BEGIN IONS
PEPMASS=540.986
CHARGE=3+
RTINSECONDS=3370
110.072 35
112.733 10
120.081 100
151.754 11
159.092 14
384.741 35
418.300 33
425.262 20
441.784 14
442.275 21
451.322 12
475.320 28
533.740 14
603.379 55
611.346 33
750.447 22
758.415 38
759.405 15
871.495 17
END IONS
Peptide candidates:
#1 (tmtpro)-IGQFLFWHLR (confidence 0.99)
Modifications: a TMTpro tag on the N-terminus | Molecular formula: C74[13C]7H118N18[15N]2O15 | Calculated mass: 1619.9261 Da | Explained intensity: 75% | Bond coverage: 7 of 9 | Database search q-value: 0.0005 | Source protein: Phosphatidylinositol 4,5-bisphosphate 3-kinase catalytic subunit beta isoform (Pik3cb, Q8BTI9) | Protein positions: 664-673
Assignments:
imm(H)	110.072
imm(F)	120.081
imm(W)	159.092
b1	418.300
y3	425.262
b2	475.320
b3	603.379
y4	611.346
b4	750.447
y5	758.415
y6	871.495

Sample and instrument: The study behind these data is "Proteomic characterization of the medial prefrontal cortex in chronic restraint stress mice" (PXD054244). The sample under study is from Mus musculus. Recorded for this sample: material: medial prefrontal cortex. The peptides result from digestion with trypsin. Data acquired on Orbitrap Fusion Lumos.